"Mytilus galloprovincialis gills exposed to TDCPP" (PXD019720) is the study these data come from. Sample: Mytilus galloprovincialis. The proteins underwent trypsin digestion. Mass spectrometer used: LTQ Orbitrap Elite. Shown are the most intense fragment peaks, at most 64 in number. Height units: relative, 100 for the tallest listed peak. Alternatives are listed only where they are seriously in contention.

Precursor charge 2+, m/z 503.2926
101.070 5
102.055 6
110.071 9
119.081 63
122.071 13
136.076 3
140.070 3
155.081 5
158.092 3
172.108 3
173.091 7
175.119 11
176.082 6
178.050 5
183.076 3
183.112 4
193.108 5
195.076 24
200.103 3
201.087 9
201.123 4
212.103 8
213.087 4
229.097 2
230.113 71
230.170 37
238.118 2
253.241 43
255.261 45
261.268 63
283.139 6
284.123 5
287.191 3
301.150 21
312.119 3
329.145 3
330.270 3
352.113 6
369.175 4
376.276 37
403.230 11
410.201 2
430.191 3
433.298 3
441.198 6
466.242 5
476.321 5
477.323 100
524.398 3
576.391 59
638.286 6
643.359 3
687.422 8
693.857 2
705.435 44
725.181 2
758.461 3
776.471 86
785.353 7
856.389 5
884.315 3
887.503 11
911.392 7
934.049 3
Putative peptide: TQAEVTK[TMT6plex]
Match confidence: 99%
Lower-ranked matches: none in contention
Backbone bonds with an ion: 5 of 6
Protein's organism: Mytilus galloprovincialis
Fragment ions:
376.276: y1
477.323: y2
576.391: y3
705.435: y4
776.471: y5
230.113: b2
301.150: b3
430.191: b4
687.422: y4-H2O
758.461: y5-H2O
887.503: y6-NH3
212.103: b2-H2O
213.087: b2-NH3
283.139: b3-H2O
284.123: b3-NH3
172.108: internal-QA-CO
173.091: internal-AE-CO
183.076: internal-AE-H2O
183.112: internal-VT-H2O
200.103: internal-QA
201.087: internal-AE
201.123: internal-VT
329.145: internal-QAE
101.070: Imm-Q
102.055: Imm-E
230.170: whole tag